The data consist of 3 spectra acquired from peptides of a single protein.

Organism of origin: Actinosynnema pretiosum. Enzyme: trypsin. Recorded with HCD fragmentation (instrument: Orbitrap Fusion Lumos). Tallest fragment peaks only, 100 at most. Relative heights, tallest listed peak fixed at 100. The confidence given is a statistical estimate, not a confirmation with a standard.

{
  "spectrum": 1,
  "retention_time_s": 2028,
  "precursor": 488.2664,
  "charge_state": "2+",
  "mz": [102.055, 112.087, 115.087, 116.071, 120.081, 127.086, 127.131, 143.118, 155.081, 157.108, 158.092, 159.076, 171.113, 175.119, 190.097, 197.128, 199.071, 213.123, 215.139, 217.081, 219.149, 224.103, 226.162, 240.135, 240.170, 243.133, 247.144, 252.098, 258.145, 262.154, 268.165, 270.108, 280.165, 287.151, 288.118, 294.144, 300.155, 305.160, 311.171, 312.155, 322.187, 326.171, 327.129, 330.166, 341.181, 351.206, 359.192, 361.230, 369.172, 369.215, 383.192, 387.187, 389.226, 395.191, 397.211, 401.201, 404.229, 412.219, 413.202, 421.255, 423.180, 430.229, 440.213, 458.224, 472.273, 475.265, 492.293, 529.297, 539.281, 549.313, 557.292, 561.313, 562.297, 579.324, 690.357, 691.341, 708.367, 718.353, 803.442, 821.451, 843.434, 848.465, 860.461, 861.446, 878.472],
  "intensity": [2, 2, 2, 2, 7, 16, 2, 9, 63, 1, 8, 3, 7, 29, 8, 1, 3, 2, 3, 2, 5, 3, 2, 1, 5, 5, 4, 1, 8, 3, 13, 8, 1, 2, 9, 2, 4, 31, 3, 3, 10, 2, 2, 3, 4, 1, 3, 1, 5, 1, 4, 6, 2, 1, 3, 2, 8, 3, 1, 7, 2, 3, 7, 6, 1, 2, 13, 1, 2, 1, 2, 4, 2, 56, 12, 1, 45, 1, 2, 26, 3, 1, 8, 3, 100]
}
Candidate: PGLESAVFR (high, 99%)
Peak annotations: imm E = 102.055; imm R-17 = 112.087; imm F = 120.081; a(2) = 127.086; internal GL-28 = 143.118; b(2) = 155.081; y(1)-18 = 157.108; y(1)-17 = 158.092; internal SA = 159.076; internal GL = 171.113; y(1) = 175.119; internal ES-18 = 199.071; internal LE-28 = 215.139; internal ES = 217.081; internal VF-28 = 219.149; internal SAV-18 = 240.135; a(3) = 240.170; internal LE = 243.133; internal VF = 247.144; internal SAV = 258.145; b(3) = 268.165; internal ESA-18 = 270.108; internal ESA = 288.118; internal GLE = 300.155; y(2)-17 = 305.160; internal LES-18 = 312.155; y(2) = 322.187; internal LES = 330.166; a(4) = 369.215; internal GLES = 387.187; b(4) = 397.211; internal LESA = 401.201; y(3)-17 = 404.229; y(3) = 421.255; y(4)-17 = 475.265; y(4) = 492.293; y(5)-18 = 561.313; y(5)-17 = 562.297; y(5) = 579.324; y(6)-18 = 690.357; y(6)-17 = 691.341; y(6) = 708.367; y(7)-18 = 803.442; y(7) = 821.451; y(8)-18 = 860.461; y(8)-17 = 861.446; y(8) = 878.472

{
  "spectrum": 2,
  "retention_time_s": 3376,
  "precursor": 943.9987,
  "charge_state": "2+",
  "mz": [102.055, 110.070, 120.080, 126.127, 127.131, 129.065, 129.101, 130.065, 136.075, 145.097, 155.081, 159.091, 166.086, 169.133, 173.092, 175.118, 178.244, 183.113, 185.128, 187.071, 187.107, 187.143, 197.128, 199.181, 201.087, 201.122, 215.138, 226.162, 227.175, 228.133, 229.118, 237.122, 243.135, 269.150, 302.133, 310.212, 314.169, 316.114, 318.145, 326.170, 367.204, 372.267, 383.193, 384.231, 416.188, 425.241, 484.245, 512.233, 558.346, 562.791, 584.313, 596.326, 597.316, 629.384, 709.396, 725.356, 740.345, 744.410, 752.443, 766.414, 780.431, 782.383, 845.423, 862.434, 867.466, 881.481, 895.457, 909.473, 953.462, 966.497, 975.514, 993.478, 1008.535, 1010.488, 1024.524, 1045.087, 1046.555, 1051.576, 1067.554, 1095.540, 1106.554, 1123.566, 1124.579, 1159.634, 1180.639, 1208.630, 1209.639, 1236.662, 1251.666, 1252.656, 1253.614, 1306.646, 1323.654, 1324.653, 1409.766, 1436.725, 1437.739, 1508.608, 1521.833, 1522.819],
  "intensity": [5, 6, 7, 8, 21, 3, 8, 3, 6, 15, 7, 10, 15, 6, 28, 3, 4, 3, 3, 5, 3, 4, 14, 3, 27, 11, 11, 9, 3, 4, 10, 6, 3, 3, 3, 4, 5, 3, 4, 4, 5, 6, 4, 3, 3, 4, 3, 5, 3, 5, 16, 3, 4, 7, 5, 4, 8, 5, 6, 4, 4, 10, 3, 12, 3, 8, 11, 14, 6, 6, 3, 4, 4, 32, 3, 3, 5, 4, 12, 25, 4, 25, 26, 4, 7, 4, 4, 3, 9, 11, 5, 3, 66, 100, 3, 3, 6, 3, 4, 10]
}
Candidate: AELGGRPVEGELDLLTAF (high, 99%)
Peak annotations: imm E = 102.055; imm F = 120.080; y(1) = 166.086; a(2) = 173.092; b(2) = 201.087; internal LGG = 228.133; y(2) = 237.122; b(3) = 314.169; internal EGE = 316.114; internal PVE = 326.170; internal PVEG = 383.193; internal LGGR = 384.231; internal PVEGE = 512.233; b(6) = 584.313; a(8) = 752.443; b(15)-18^2 = 766.414; b(8) = 780.431; a(9) = 881.481; b(9) = 909.473; b(10) = 966.497; b(11) = 1095.540; b(12) = 1208.630; b(12) iso1 = 1209.639; b(13) = 1323.654; b(13) iso1 = 1324.653; b(14) = 1436.725

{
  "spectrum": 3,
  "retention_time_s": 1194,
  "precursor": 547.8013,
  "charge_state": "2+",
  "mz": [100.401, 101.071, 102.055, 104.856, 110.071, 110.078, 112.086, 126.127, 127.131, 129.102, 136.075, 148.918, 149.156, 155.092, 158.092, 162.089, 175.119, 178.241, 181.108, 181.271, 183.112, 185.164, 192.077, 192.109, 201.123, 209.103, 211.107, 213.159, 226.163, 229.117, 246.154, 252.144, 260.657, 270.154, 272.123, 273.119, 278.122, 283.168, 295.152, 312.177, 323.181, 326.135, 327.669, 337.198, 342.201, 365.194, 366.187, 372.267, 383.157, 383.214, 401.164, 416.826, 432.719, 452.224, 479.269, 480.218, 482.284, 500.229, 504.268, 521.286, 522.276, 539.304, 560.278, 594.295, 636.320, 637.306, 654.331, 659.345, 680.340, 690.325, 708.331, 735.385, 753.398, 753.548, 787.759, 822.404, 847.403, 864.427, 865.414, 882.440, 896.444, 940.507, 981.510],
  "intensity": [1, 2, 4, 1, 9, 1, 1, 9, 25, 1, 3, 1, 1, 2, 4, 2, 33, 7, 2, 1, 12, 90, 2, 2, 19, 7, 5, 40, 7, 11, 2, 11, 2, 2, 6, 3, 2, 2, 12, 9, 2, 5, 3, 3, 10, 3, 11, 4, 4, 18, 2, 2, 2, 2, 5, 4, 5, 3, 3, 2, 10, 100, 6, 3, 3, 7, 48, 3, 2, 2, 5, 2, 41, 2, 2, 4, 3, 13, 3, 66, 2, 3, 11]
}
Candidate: LVEVDGVAHR (high, 99%)
Peak annotations: imm E = 102.055; imm H = 110.071; imm R-17 = 112.086; y(1)-17 = 158.092; y(1) = 175.119; internal AH-28 = 181.108; a(2) = 185.164; internal VE-28 = 201.123; internal AH = 209.103; internal VE-18 = 211.107; b(2) = 213.159; internal VE = 229.117; y(5)^2 = 270.154; internal VDG = 272.123; y(2)-17 = 295.152; y(2) = 312.177; y(6)^2 = 327.669; b(3) = 342.201; internal GVAH = 365.194; y(3)-17 = 366.187; y(3) = 383.214; internal EVDG = 401.164; y(8)-18^2 = 432.719; y(4) = 482.284; y(5)-17 = 522.276; y(5) = 539.304; y(6)-18 = 636.320; y(6)-17 = 637.306; y(6) = 654.331; y(7)-18 = 735.385; y(7) = 753.398; y(8)-18 = 864.427; y(8)-17 = 865.414; y(8) = 882.440; y(9) = 981.510

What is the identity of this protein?
biotin carboxylase (KCV87_34620, A0AA45R489).